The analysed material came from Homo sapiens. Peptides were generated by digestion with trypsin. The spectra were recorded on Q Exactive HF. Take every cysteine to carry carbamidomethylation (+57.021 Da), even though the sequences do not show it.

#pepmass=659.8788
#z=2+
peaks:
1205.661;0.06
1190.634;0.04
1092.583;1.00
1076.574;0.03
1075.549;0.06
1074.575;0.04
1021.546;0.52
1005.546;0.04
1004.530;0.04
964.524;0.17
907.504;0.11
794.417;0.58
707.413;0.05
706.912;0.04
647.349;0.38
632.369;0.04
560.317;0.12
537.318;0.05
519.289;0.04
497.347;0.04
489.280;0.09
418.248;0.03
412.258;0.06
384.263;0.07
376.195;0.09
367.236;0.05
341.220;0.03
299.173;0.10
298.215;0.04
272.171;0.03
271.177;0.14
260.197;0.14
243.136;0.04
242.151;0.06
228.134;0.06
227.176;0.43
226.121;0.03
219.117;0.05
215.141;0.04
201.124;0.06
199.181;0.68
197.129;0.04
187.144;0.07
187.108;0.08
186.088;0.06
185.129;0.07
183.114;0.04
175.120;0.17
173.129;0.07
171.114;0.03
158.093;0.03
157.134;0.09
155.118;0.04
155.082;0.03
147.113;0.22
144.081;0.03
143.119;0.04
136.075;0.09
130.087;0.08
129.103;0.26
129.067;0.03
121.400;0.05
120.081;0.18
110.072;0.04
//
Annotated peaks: y1 at 175.120, y3 at 376.195, y4 at 489.280, y5 at 560.317, y6 at 647.349, y7 at 794.417, y8 at 907.504, y9 at 964.524, y10 at 1021.546, y11 at 1092.583, y12 at 1205.661, b2 at 227.176, b3 at 298.215, b5 at 412.258, y1-NH3 at 158.093, y11-H2O at 1074.575, y11-NH3 at 1075.549, a2 at 199.181, a5 at 384.263, internal AG at 129.067, internal GL-CO at 143.119, internal LA-CO at 157.134, internal GL at 171.114, internal LS-CO at 173.129, internal LS-H2O at 183.114, internal LA at 185.129, internal AGG at 186.088, internal LS at 201.124, internal GGL at 228.134, internal LAG at 242.151, internal LAGG at 299.173, Imm-F at 120.081
Leading candidate: LLAGGLFSALSNR
Probability: 0.99
Monoisotopic mass: 1317.7405 Da
Error: +1.9 ppm
Explained intensity: 74%
Bonds covered: 11 of 12
Protein: Zinc finger protein basonuclin-1 (BNC1, Q01954)
Observed mass: 1317.743 Da
Stretches of unproven order: S11-N12